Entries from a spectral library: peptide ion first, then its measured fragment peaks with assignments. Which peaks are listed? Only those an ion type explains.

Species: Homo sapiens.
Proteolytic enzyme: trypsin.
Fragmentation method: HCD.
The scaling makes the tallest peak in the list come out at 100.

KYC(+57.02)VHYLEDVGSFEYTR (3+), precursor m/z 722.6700
102.0555 8 immonium E
110.0717 64 immonium H
120.0810 57 immonium F
136.0758 100 immonium Y
158.0923 8 y1-NH3
175.1190 38 y1
245.0761 4 internal ED
249.1597 12 internal YL-CO
277.1554 9 internal YL
301.1286 8 internal HY
336.1508 5 b5-NH3++
344.6646 19 b5++
358.1590 4 internal LED
397.1648 5 internal C(+57.02)VH
422.2070 4 y3-NH3
426.2004 4 b6++
439.2300 18 y3
551.2651 9 b4
560.2278 9 internal YC(+57.02)VH
568.2704 14 y4
596.2608 5 b9-NH3++
604.7752 15 b9++
660.3259 9 a5
671.2963 4 b5-NH3
688.3240 37 b5
715.3439 15 y5
802.3724 16 y6
851.3824 10 b6
859.3937 62 y7
958.4665 19 y8
1073.4791 15 y9
1202.5302 12 y10
Certainty: secure

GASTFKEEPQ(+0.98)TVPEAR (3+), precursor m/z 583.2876
120.0807 3 immonium F
129.0660 8 b2
175.1194 4 y1
199.1080 5 internal EP-CO
216.0977 3 b3
227.1023 11 internal EP
236.6292 25 y4++
246.1559 25 y2
276.1696 4 internal FK
286.1632 1 y5++
299.1360 4 b4-H2O
310.1390 8 internal PQ(+0.98)T-H2O
328.1505 3 internal PQ(+0.98)T
375.1977 4 y3
387.1902 1 internal KEE
440.7296 3 y8-H2O++
441.2308 3 y8-H2O++ iso1
449.7353 6 y8++
455.2246 4 y4-NH3
472.2511 100 y4
571.3232 11 y5
580.2696 3 b11-H2O++
589.2719 1 b11++
642.8259 2 y11++
672.3668 27 y6
704.3202 2 b7-NH3
716.3593 2 y12++
716.8582 3 y12++ iso1
721.3482 5 b7
783.3970 3 y7-H2O
801.4062 8 y7
810.3973 3 y14++
810.9046 4 y14++ iso1
832.3828 3 b8-H2O
850.3930 20 b8
880.4519 1 y8-H2O
898.4649 10 y8
1027.5045 3 y9
1076.4906 5 b10
1156.5549 2 y10
1159.5320 8 b11-H2O
1177.5282 4 b11
Certainty: secure

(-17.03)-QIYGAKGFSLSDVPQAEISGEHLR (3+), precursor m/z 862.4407
198.1237 14 internal PQ-CO
200.1393 10 internal AK
201.1239 9 internal SL
226.1185 41 internal PQ
297.1560 19 internal PQA
425.2614 10 y3
426.2014 17 internal PQAE
445.2084 23 b4
516.2466 15 b5
611.3237 19 y5
618.8196 38 y11++
680.3522 10 y6-H2O
698.3583 38 y6
811.4365 34 y7
848.4279 12 b8
917.4493 15 b9-H2O
918.4293 13 b9-NH3
935.4682 11 b9
940.4847 37 y8
1011.5226 64 y9
1122.5591 10 y10-NH3
1139.5712 20 y10
1236.6320 100 y11
1250.6066 51 b12
1349.6802 11 b13
Certainty: secure